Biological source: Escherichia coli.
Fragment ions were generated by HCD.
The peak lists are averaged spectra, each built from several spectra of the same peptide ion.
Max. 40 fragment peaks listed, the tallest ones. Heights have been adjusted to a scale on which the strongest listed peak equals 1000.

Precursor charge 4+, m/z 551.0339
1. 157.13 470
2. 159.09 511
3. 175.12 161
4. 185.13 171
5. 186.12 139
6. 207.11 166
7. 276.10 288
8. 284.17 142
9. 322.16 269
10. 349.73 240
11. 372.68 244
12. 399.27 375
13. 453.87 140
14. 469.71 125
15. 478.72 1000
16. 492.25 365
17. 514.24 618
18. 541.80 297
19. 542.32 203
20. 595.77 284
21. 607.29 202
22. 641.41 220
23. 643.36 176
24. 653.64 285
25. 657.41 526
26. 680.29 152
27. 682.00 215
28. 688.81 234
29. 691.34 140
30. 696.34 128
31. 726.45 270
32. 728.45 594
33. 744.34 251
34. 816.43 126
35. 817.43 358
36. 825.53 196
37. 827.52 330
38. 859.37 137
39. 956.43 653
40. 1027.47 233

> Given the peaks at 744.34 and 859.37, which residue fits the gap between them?
Between the peaks lies a gap of 115.03, matching aspartate (D), for which the residue mass is 115.03.

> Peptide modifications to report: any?
No, nothing to report.

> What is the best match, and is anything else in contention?
ALKKGEVVWYAPDHDYGPR, probability 99%

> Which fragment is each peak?
157.13 a2, 159.09 immonium W, 175.12 y1, 185.13 b2, 186.12 KG internal, 372.68 y6^2, 469.71 y8-18^2, 478.72 y8^2, 492.25 y4, 514.24 y9^2, 595.77 y10^2, 607.29 y5, 680.29 y11-17^2, 688.81 y11^2, 726.45 b7, 744.34 y6, 825.53 b8, 859.37 y7, 956.43 y8, 1027.47 y9